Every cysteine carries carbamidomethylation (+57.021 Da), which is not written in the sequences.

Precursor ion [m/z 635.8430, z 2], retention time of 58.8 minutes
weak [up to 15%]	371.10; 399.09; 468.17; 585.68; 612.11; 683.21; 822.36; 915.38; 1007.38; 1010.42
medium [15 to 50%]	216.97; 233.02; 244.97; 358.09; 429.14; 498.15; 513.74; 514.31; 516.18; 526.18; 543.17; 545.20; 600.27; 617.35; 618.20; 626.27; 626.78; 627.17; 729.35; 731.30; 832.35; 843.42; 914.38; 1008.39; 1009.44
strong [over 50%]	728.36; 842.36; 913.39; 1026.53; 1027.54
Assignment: PFIANPDLVER
Confidence in the match: 0.99
Matched intensity: 64%; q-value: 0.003
Annotated peaks: 516.18 [y4]; 728.36 [y6]; 842.36 [y7]; 913.39 [y8]; 1026.53 [y9]; 513.74 [y9++]; 244.97 [b2]; 358.09 [b3]; 429.14 [b4]; 543.17 [b5]; 498.15 [y4-H2O]; 526.18 [b5-NH3]; 216.97 [a2]; 626.78 [precursor-H2O++]; 729.35 [y6 M+1]; 843.42 [y7 M+1]; 914.38 [y8 M+1]; 1027.54 [y9 M+1]

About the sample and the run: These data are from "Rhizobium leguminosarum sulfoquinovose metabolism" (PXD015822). Species sampled: Rhizobium cf. leguminosarum. The study examines how Rhizobium leguminosarum metabolises sulfoquinovose by comparing whole-cell proteomes of cultures grown with and without sulfoquinovose. Five biological replicates per growth condition were analysed by label-free quantification. Conditions of this sample: material: whole cell lysate; treatment: sulfoquinovose. Proteins were digested with trypsin. Fragmentation: CID; instrument: LTQ Orbitrap Elite. Fragment m/z values are accurate only to about 0.5.